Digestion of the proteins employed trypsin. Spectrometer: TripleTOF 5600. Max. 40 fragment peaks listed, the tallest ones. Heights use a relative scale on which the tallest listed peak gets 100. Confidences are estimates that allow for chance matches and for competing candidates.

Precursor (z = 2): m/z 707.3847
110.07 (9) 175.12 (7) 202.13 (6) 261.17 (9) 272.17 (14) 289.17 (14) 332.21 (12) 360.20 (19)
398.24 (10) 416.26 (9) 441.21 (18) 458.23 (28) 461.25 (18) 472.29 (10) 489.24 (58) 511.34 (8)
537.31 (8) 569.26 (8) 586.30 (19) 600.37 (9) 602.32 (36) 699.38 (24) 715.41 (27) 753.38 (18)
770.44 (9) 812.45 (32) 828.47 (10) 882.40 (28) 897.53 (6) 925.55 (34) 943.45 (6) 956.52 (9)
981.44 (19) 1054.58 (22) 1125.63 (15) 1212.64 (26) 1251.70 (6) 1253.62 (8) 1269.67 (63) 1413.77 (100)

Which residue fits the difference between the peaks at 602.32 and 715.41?
For a gap of 113.09, the match is leucine or isoleucine (L/I), with residue mass 113.08.

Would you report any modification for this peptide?
Yes. To report: an iTRAQ 4-plex tag on the N-terminus.

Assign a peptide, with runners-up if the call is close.
(+144.10)-GSAEILIQPGER (confidence 99%)

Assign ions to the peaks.
y1 at 175.12 | y4 at 458.23 | y5 at 586.30 | y6 at 699.38 | y7 at 812.45 | y8 at 925.55 | y9 at 1054.58 | y10 at 1125.63 | y11 at 1212.64 | b1 at 202.13 | b3 at 360.20 | b4 at 489.24 | b5 at 602.32 | b6 at 715.41 | y4-NH3 at 441.21 | y5-NH3 at 569.26 | a2 at 261.17 | a3 at 332.21 | a4 at 461.25 | parent at 1413.77

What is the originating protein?
dUTP diphosphatase (DN052_06435, A0A2W1K6J0), residues 103 to 114.

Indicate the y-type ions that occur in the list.
y1, y4, y5, y6, y7, y8, y9, y10 and y11.

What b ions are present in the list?
b1, b3, b4, b5 and b6.

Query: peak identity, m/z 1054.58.
The ion y9 gives the peak at m/z 1054.58; it corresponds to the last 9 residues (EILIQPGER), charge 1+.